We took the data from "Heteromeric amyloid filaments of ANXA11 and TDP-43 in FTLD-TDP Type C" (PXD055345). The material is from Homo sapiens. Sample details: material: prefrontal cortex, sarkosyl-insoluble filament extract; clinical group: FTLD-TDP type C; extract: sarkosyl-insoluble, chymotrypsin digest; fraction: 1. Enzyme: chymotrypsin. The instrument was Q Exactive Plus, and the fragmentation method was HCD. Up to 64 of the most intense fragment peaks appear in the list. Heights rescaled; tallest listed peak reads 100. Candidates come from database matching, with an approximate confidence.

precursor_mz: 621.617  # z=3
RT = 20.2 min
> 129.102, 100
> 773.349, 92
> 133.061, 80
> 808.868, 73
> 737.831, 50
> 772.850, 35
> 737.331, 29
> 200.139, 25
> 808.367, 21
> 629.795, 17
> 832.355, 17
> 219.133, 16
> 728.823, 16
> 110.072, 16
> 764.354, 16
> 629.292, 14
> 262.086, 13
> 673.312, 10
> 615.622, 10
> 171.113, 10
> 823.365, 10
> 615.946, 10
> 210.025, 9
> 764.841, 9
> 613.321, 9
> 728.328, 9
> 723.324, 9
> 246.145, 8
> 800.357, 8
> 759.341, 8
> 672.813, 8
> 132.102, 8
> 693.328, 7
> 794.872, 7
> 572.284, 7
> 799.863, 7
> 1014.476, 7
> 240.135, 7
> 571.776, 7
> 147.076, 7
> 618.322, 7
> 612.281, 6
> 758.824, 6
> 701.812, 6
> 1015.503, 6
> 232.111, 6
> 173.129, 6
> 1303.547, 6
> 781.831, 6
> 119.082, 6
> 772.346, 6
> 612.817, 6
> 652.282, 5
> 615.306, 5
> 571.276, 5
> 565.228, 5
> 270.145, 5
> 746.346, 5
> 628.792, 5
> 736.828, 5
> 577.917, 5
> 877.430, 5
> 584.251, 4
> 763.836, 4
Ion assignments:
y1 132.10
y2 219.13
y6 693.33
y7 764.35
y12 1303.55
y12++ 652.28
y13++ 701.81
y14++ 781.83
y15++ 832.36
b2 200.14
b7 746.35
b14++ 758.82
y15-H2O++ 823.37
b6-H2O 613.32
b7-H2O 728.33
prec-H2O+++ 615.62
prec-NH3+++ 615.95
immonium H 110.07
Leading candidate: AKTC[Carbamidomethyl]VADESHAGC[Carbamidomethyl]EKSL
P(correct): 0.99
Mods: carbamidomethylation on C4 and carbamidomethylation on C13; Chemical formula: C74H123N23O29S2; Calculated monoisotopic mass: 1861.8298 Da; Bonds covered: 10 of 16; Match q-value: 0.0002; From protein: Albumin (ALB, P02769); Residues: 74-90; Precursor neutral mass: 1861.829 Da; Order not fixed by the main ion series: A1-K2, A6-D7, E8-H10, G12-E14